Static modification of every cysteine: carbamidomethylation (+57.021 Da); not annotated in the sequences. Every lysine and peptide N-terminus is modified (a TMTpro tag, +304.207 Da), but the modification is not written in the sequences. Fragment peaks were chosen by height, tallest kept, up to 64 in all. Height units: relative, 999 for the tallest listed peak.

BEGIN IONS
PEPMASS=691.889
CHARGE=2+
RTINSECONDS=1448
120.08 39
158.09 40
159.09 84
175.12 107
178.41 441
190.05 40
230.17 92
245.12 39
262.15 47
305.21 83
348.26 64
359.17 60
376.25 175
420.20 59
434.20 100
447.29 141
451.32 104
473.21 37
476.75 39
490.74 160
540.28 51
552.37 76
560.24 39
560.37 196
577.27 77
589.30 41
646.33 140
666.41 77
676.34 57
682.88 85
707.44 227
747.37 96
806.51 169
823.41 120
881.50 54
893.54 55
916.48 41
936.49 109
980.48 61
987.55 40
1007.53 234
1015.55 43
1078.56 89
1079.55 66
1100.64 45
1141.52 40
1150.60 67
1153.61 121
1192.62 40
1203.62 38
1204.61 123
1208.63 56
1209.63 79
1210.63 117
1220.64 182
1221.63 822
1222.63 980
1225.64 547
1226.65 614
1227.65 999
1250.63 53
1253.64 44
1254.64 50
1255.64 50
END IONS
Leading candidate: AALFVSNNSR - high
Modified residues: only the fixed ones | Share of listed intensity explained: 24% | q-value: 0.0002 | Order not fixed by the main ion series: none
Marked peaks: 175.12 (y1 +R), 262.15 (y2 +S), 577.27 (y5 +SNN), 676.34 (y6 +V), 823.41 (y7 +F), 936.49 (y8 +L), 1007.53 (y9 +A), 376.25 (b1 +A), 447.29 (b2 +A), 560.37 (b3 +L), 707.44 (b4 +F), 806.51 (b5 +V), 893.54 (b6 +S), 158.09 (y1-NH3), 245.12 (y2-NH3), 359.17 (y3-NH3), 473.21 (y4-NH3), 560.24 (y5-NH3), 348.26 (a1), 682.88 (precursor-H2O^2+), 120.08 (F immonium), 305.21 (tag ion)

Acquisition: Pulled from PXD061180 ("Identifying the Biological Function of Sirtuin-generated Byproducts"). The sample analysed here came from Homo sapiens. Recorded for this sample: strain: HCT116; material: cell lysate; extract: soluble fraction after 48-58 °C heat gradient; multiplexed treatments: water control, O-acetyl-ADP-ribose, ADP-ribose, nicotinamide, NAD, AMP (1 mM each). Protease for the digest: trypsin. The instrument in this experiment was Orbitrap Fusion Lumos; ions were fragmented by HCD.